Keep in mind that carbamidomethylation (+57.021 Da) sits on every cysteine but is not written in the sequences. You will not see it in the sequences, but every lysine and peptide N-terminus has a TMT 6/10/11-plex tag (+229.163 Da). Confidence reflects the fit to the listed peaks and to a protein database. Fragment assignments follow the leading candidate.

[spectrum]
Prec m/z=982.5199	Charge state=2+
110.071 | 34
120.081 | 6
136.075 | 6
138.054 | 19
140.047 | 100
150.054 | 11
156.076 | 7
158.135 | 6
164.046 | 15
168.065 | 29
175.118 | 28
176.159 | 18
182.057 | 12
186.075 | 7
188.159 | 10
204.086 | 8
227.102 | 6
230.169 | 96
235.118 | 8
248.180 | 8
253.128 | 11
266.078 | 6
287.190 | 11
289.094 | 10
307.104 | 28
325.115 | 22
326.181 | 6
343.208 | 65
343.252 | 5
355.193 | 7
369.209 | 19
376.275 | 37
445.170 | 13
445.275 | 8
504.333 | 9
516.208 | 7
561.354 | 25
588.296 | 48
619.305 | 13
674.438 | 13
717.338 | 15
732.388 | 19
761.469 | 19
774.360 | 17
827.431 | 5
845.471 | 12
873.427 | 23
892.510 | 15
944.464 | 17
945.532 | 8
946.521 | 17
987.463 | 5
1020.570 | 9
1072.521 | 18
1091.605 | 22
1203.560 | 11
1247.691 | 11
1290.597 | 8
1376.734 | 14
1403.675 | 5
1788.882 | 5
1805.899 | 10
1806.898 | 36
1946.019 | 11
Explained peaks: y1 +K (376.275), y2 +Q (504.333), y3 +G (561.354), y4 +L (674.438), y5 +S (761.469), y6 +M (892.510), y7 +Q (1020.570), y8 +A (1091.605), y10 +GV (1247.691), y11 +E (1376.734), b1 +G (287.190), b3 +WD (588.296), b4 +E (717.338), b5 +G (774.360), b6 +V (873.427), b7 +A (944.464), b8 +Q (1072.521), b9 +M (1203.560), b10 +S (1290.597), b11 +L (1403.675), a2 (445.275), intact tag (230.169)
Plausible peptides:
* GWDEGVAQMSLGQK (0.99)
Error: +0.7 ppm; Matched intensity: 40%; Bonds covered: 12 of 13; Species: Nematostella vectensis; Measured neutral mass: 1963.025 Da; Residues whose order the peaks leave open: W2-D3

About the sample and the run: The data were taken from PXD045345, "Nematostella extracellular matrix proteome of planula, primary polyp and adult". The sample was obtained from Nematostella vectensis. The sample: material: decellularized mesoglea (extracellular matrix). The protease used was trypsin. Measured on Q Exactive.